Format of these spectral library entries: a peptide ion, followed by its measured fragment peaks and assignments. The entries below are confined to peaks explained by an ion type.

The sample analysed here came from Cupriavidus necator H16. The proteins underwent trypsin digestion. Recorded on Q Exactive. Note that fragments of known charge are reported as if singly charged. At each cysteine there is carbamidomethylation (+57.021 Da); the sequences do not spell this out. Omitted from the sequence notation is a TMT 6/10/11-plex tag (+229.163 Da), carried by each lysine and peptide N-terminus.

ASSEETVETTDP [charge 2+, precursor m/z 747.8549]
102.056 16 Imm-E
116.072 86 y1+
173.130 6 int TV-CO
185.093 32 int TT-H2O
199.073 4 int SE-H2O
201.124 8 int TV
203.104 7 int TT
213.088 31 y2-H2O+
217.083 7 int SE
229.119 11 int VE
230.172 37 whole tag
231.099 35 y2+
273.214 4 a1+
300.121 12 int TTD-H2O
301.209 13 b1+
312.157 5 int ETV-H2O
314.136 7 y3-H2O+
318.131 5 int TTD
330.166 4 int ETV
388.241 7 b2+
457.264 4 b3-H2O+
475.275 10 b3+
576.322 5 a4+
604.316 36 b4+
705.363 9 a5+
733.359 66 b5+
806.413 16 a6+
816.398 100 b6-H2O+
834.408 95 b6+
905.483 11 a7+
915.466 29 b7-H2O+
933.475 44 b7+
1034.522 6 a8+
1062.518 37 b8+
1163.566 4 b9+
1379.631 9 b11+
P(correct): 99%

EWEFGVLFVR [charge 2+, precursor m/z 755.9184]
102.056 5 Imm-E
112.088 6 Imm-R-NH3
120.082 29 Imm-F
158.094 6 y1-NH3+
159.093 10 Imm-W
175.120 32 y1+
230.172 45 whole tag
257.163 5 y2-NH3+
331.221 10 a1+
359.215 13 b1+
404.233 4 y3-NH3+
421.259 3 y3+
545.294 3 b2+
674.338 8 b3+
690.433 3 y6+
821.404 3 b4+
837.501 11 y7+
878.429 18 b5+
949.502 4 a6+
966.541 5 y8+
977.499 20 b6+
1090.580 12 b7+
1152.622 15 y9+
1510.832 100 precursor+
P(correct): 99%

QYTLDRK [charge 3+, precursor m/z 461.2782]
101.072 2 Imm-Q
112.088 5 Imm-R-NH3
136.077 14 Imm-Y
230.171 67 whole tag
330.235 4 a1+
358.230 16 b1+
376.278 32 y1+
515.353 6 y2-NH3+
521.294 10 b2+
532.379 22 y2+
604.333 3 b3-H2O+
622.341 11 b3+
630.379 9 y3-NH3+
743.465 2 y4-NH3+
850.451 8 b5+
1006.551 3 b6+
1381.821 100 precursor+
P(correct): 98%